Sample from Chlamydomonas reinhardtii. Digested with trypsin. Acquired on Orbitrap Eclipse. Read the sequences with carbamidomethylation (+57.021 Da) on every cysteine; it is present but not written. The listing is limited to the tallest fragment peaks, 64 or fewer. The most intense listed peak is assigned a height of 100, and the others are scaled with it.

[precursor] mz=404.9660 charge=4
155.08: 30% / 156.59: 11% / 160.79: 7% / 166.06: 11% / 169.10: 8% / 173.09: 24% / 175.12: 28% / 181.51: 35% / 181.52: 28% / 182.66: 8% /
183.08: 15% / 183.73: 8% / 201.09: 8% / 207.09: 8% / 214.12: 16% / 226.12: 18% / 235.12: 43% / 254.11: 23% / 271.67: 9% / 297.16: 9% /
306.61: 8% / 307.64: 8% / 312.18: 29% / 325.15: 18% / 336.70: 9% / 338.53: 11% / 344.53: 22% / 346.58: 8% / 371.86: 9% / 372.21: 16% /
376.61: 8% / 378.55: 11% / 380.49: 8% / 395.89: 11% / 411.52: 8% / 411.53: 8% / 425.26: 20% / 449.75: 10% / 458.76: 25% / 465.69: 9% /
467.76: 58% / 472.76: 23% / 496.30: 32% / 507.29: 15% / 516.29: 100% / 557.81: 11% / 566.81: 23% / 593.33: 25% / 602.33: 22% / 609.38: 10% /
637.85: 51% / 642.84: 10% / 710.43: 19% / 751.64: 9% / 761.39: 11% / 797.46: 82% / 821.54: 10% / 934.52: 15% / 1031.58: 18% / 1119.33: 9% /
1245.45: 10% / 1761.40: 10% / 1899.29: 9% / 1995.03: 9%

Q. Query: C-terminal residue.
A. R, arginine.

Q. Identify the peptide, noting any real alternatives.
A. EAAAAATPHSTLALHR
Match confidence: near certain
Also possible: -

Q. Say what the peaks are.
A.
175.12	y_1
312.18	y_2
156.59	y_2 2+
425.26	y_3
496.30	y_4
609.38	y_5
710.43	y_6
797.46	y_7
934.52	y_8
467.76	y_8 2+
1031.58	y_9
516.29	y_9 2+
344.53	y_9 3+
566.81	y_10 2+
602.33	y_11 2+
637.85	y_12 2+
201.09	b_2
458.76	y_8-H2O 2+
507.29	y_9-H2O 2+
557.81	y_10-H2O 2+
593.33	y_11-H2O 2+
183.08	b_2-H2O
254.11	b_3-H2O
325.15	b_4-H2O
173.09	a_2
214.12	internal AAA
235.12	internal PH

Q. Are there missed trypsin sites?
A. Zero.